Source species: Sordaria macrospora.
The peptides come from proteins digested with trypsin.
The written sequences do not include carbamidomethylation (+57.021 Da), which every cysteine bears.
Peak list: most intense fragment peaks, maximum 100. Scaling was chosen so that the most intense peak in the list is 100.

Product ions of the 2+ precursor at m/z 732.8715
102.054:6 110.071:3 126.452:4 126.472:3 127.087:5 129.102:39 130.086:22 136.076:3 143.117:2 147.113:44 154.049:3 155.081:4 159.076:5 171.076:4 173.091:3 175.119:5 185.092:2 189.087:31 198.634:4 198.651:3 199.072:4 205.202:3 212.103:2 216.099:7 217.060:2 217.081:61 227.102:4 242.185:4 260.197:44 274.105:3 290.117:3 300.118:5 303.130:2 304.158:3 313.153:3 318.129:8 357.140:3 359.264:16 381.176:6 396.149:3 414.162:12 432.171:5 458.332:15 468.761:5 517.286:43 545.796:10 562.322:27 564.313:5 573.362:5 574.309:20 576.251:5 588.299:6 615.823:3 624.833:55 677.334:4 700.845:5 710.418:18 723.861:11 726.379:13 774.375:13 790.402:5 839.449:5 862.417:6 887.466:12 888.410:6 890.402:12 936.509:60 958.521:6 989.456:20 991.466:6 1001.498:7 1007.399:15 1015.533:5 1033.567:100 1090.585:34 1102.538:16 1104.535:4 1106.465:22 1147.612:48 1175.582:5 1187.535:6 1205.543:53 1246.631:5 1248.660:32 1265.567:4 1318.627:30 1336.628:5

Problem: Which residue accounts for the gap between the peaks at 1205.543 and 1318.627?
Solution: Gap of 113.084 observed, consistent with residue mass 113.084 for leucine or isoleucine (L/I).

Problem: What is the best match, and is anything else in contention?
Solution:
1. SETGGPPEHDVVLK - 0.99

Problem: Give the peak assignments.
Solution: 147.113 -> y1; 260.197 -> y2; 359.264 -> y3; 458.332 -> y4; 573.362 -> y5; 710.418 -> y6; 839.449 -> y7; 936.509 -> y8; 468.761 -> y8^2; 1033.567 -> y9; 517.286 -> y9^2; 1090.585 -> y10; 545.796 -> y10^2; 1147.612 -> y11; 574.309 -> y11^2; 1248.660 -> y12; 624.833 -> y12^2; 217.081 -> b2; 318.129 -> b3; 432.171 -> b5; 1007.399 -> b10; 1106.465 -> b11; 1205.543 -> b12; 1318.627 -> b13; 129.102 -> y1-H2O; 130.086 -> y1-NH3; 242.185 -> y2-H2O; 615.823 -> y12-H2O^2; 199.072 -> b2-H2O; 300.118 -> b3-H2O; 357.140 -> b4-H2O; 414.162 -> b5-H2O; 1187.535 -> b12-H2O; 189.087 -> a2; 723.861 -> precursor-H2O^2; 127.087 -> int. GP-CO; 155.081 -> int. GP; 159.076 -> int. TG; 212.103 -> int. GGP; 216.099 -> int. TGG; 227.102 -> int. PE; 381.176 -> int. GPPE; 102.054 -> imm E; 110.071 -> imm H